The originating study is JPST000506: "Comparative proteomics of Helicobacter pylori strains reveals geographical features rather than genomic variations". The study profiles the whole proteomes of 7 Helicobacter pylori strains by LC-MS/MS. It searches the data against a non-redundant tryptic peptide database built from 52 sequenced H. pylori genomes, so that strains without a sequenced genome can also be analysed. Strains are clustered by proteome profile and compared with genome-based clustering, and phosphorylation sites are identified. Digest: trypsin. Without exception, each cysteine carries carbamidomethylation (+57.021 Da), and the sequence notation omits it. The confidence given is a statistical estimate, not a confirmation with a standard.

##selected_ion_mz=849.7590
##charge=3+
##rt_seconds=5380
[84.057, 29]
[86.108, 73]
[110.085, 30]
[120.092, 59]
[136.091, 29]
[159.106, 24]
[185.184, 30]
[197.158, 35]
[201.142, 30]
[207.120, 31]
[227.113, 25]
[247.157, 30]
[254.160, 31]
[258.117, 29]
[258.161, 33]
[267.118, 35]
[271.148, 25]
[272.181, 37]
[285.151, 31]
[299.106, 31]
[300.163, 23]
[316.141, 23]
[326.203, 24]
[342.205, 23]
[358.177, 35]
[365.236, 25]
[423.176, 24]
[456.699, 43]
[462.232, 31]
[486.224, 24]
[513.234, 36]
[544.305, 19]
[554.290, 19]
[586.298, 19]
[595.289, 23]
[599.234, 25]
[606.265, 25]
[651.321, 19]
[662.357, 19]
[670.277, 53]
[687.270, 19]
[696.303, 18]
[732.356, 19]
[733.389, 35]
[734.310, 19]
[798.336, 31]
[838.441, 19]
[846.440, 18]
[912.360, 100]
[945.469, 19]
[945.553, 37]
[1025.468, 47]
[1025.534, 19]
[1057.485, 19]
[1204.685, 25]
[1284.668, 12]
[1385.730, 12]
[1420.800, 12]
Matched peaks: 462.232 is y_3 +WEK | 662.357 is y_5 +SL | 733.389 is y_6 +A | 846.440 is y_7 +L | 945.553 is y_8 +V | 599.234 is b_5 | 670.277 is b_6 +A | 798.336 is b_7 +Q | 912.360 is b_8 +N | 456.699 is b_8++ | 1025.468 is b_9 +I | 513.234 is b_9++ | 606.265 is b_6-CH4SO
Assignment: M[Oxidation]QEHGAQNILMSFVVLASLWEK [90%]
Formula: C114H179N29O33S2
Precursor mass error: -4.3 ppm
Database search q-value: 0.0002
Source protein: Proline--tRNA ligase (proS, P56124)
Location: 61-82
Organism: Helicobacter pylori
Order taken from the database: M1-G5, L10-V14, S18-L19, W20-K22